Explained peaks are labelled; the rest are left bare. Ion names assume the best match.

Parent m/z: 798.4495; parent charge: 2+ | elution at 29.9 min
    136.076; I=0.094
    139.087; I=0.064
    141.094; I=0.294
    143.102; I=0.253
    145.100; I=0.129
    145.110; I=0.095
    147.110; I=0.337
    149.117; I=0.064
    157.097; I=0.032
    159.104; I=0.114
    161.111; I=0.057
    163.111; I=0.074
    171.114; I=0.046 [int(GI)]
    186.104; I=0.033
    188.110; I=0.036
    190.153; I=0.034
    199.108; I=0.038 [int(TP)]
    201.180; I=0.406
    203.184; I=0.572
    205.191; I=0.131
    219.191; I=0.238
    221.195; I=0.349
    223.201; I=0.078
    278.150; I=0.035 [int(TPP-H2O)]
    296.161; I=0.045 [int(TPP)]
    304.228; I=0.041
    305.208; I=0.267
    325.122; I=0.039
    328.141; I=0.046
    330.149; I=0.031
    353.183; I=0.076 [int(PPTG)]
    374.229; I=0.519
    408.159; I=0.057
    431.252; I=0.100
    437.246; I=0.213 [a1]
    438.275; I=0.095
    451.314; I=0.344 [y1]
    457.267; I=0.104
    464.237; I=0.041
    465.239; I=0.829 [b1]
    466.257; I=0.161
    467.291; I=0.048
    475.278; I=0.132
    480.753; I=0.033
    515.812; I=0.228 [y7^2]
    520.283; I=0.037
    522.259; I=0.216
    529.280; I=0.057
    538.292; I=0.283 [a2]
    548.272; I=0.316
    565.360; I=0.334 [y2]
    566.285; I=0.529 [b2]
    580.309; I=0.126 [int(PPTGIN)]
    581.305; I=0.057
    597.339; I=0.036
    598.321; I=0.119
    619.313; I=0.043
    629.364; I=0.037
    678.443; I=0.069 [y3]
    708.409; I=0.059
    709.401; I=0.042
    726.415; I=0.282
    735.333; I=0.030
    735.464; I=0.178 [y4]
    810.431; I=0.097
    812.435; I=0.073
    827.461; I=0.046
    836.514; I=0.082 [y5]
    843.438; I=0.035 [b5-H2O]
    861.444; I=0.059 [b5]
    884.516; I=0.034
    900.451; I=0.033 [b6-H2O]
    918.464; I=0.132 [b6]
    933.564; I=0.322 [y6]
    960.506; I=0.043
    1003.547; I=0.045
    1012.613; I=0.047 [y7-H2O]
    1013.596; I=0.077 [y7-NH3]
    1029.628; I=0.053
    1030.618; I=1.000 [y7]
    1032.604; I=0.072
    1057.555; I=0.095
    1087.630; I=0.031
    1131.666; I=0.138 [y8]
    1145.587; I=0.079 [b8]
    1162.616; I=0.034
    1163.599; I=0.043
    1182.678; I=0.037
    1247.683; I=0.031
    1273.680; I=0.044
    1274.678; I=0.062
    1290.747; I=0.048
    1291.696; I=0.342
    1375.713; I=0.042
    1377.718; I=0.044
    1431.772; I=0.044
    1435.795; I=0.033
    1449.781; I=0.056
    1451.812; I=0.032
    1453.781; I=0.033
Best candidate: (itraq8)-C(cam)TPPTGINK(itraq8) - confident
PTMs: an iTRAQ 8-plex tag on the N-terminus, carbamidomethylation on C1 and an iTRAQ 8-plex tag on K9
Molecular formula: C55[13C]14H118N18[15N]2O20S
Mass error: -7.4 ppm
Explained intensity: 40%
Cleavages seen: 8 of 8
Measured neutral mass: 1594.884 Da
Specificity: one end was not made by the enzyme

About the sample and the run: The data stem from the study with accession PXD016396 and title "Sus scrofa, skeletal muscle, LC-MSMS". This sample is of Sus scrofa domesticus origin. The sample: run type: fraction series; strain: Duroc x Landrace x Large White crossbred; material: longissimus dorsi skeletal muscle; multiplexed diets: control (1.31% lysine), lysine deficiency (0.83% lysine), lysine rescue, pooled reference; fraction: 14. Digestion enzyme: trypsin. The instrument was Orbitrap Fusion, and the fragmentation method was HCD.